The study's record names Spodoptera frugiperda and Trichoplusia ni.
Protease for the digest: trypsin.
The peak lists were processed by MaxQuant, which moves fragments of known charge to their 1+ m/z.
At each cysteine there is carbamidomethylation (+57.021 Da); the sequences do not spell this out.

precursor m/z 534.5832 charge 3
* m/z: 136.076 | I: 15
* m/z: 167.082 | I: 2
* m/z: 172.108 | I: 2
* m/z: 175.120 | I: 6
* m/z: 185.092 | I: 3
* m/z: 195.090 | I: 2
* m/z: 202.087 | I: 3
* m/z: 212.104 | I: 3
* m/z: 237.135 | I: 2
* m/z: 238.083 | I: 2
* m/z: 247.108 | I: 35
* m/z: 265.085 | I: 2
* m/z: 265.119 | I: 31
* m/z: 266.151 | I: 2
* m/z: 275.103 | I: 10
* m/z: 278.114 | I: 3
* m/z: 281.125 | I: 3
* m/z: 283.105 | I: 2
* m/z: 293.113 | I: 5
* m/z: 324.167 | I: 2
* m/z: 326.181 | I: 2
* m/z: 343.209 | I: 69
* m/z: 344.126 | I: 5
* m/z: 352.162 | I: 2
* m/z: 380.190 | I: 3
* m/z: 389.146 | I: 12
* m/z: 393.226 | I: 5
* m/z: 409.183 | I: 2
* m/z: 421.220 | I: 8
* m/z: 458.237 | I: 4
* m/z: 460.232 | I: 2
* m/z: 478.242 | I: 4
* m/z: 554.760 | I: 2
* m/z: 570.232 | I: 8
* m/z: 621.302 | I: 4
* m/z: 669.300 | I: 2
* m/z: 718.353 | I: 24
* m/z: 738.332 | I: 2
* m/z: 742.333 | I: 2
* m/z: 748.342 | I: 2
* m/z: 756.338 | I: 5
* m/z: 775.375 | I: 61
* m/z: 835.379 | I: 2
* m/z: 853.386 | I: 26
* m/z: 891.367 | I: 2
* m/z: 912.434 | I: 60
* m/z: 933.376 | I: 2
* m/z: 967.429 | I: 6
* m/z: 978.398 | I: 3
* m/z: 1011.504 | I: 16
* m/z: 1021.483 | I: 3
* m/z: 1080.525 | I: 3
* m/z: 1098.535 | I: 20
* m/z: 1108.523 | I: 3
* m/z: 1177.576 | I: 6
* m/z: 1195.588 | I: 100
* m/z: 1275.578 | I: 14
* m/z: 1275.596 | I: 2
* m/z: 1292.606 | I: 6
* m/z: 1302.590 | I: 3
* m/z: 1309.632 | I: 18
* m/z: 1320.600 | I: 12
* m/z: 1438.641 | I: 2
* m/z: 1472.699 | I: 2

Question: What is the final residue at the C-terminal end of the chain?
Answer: R (arginine).

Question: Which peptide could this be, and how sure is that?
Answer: EYNPSVHGPYDPAR
Probability: 99%

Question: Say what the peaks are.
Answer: 136.076 -> imm Y, 167.082 -> internal PS-H2O, 172.108 -> y3++, 175.120 -> y1, 185.092 -> internal PS, 195.090 -> internal HG, 212.104 -> internal NP, 237.135 -> internal VH, 265.119 -> a2, 275.103 -> b2-H2O, 278.114 -> internal YN, 293.113 -> b2, 324.167 -> internal SVH, 326.181 -> y3-NH3, 343.209 -> y3, 389.146 -> b3-H2O, 421.220 -> internal PSVH, 458.237 -> y4, 478.242 -> internal PSVHG, 621.302 -> y5, 718.353 -> y6, 775.375 -> y7, 912.434 -> y8, 1011.504 -> y9, 1080.525 -> y10-H2O, 1098.535 -> y10, 1177.576 -> y11-H2O, 1195.588 -> y11, 1292.606 -> y12-NH3, 1309.632 -> y12, 1472.699 -> y13